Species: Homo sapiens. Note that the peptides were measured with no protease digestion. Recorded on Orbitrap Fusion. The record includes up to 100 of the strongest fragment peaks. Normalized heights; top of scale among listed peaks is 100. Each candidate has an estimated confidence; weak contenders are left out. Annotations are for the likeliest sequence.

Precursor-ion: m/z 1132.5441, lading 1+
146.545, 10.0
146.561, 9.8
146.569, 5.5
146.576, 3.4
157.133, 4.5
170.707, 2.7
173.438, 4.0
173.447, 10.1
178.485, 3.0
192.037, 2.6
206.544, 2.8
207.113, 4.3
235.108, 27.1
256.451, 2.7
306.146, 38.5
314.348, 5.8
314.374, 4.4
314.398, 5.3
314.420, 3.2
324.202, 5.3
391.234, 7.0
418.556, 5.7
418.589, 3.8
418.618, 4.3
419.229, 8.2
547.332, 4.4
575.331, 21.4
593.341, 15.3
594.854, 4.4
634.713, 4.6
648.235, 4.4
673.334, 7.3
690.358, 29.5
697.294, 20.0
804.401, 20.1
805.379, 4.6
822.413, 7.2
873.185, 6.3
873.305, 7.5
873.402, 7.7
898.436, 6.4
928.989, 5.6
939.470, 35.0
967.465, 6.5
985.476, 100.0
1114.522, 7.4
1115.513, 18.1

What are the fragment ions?
  207.113 a2
  235.108 b2
  306.146 b3
  391.234 a4
  419.229 b4
  547.332 a5
  575.331 b5
  673.334 b6-NH3
  690.358 b6
  697.294 y5-NH3
  804.401 b7
  898.436 y7
  939.470 a8
  967.465 b8
  1115.513 parent-NH3

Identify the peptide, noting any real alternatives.
YAAIRDNYF
P(correct): 99%
Lower-ranked matches: none

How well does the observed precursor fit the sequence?
The deviation from the calculated m/z of 1132.5422 is +1.7 ppm.

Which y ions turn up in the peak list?
y7.